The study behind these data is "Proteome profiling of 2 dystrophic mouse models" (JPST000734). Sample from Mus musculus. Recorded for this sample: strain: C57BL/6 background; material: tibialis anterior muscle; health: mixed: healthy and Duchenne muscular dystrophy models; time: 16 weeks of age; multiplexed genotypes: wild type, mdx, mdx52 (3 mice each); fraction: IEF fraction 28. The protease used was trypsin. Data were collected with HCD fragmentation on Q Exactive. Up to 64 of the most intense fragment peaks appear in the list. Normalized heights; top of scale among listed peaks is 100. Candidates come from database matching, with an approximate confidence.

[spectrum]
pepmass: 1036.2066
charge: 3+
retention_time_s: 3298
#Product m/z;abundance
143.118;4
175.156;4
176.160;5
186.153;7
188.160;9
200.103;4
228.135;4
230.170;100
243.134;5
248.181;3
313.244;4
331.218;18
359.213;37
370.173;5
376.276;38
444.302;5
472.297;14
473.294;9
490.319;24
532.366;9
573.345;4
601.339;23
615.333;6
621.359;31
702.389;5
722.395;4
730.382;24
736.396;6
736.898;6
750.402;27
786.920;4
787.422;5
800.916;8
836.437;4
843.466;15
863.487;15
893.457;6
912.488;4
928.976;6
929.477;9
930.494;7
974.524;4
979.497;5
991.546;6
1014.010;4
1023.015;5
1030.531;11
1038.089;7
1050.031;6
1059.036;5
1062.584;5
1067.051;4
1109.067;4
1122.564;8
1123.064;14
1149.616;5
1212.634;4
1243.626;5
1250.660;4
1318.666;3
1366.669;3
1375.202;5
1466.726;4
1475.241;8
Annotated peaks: 376.28 is y1, 490.32 is y2, 621.36 is y3, 750.40 is y4, 863.49 is y5, 991.55 is y6, 1062.58 is y7, 1149.62 is y8, 1250.66 is y9, 359.21 is b1, 472.30 is b2, 601.34 is b3, 730.38 is b4, 843.47 is b5, 930.49 is b6, 615.33 is b8++, 736.40 is b10++, 800.92 is b11++, 836.44 is b12++, 893.46 is b14++, 928.98 is b15++, 979.50 is b16++, 1023.02 is b17++, 1122.56 is b19++, 1243.63 is b21++, 473.29 is y2-NH3, 974.52 is y6-NH3, 912.49 is b6-H2O, 1212.63 is b8-NH3, 1014.01 is b17-H2O++, 331.22 is a1, 444.30 is a2, 573.35 is a3, 702.39 is a4, 1030.53 is parent-NH3+++, 200.10 is AQ internal, 243.13 is LE internal, 230.17 is tag ion, 736.90 is b10++ isotope, 929.48 is b15++ isotope, 1123.06 is b19++ isotope
Peptide candidates:
- (+229.16)-ELEEISE(+14.02)RLEEAGGATSAQIEMNK(+229.16), probability 80%
- (+229.16)-ELEEISER(+14.02)LEEAGGATSAQIEMNK(+229.16), probability 10%
These differ only in where the modification sits.